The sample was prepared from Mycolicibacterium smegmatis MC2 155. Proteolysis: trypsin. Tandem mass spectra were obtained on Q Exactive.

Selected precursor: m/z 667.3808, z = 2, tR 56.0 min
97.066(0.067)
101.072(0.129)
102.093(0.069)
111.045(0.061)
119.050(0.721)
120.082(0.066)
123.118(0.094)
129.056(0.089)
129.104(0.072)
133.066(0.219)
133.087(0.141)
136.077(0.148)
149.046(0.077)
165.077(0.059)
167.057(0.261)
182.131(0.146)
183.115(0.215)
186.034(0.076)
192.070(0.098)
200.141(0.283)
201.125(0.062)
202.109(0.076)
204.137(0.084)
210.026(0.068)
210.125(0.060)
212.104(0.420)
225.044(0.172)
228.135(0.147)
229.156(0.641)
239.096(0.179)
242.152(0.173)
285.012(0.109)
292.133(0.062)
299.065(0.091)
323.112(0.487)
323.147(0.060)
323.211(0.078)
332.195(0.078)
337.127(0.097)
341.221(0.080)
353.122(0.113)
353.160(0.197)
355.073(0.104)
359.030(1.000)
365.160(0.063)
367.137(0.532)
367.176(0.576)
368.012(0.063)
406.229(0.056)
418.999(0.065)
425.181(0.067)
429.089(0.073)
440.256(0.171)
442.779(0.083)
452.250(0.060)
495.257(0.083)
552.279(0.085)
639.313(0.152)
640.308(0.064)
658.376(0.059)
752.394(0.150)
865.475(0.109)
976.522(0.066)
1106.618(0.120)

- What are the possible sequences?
  QVIQLLSGYQGK (0.99)

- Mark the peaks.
  101.072 → a1
129.104 → y1-H2O
136.077 → immonium Y
200.141 → a2
204.137 → y2
210.125 → b2-H2O
228.135 → b2
323.211 → b3-H2O
332.195 → y3
341.221 → b3
452.250 → b4-NH3
495.257 → y4
552.279 → y5
639.313 → y6
658.376 → p-H2O++
752.394 → y7
865.475 → y8
976.522 → y9-NH3
1106.618 → y10

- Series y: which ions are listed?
  y2, y3, y4, y5, y6, y7, y8 and y10.

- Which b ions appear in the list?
  b2 and b3.

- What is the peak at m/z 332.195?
  At m/z 332.195 the ion is y3, which denotes the last 3 residues (QGK), charge 1+.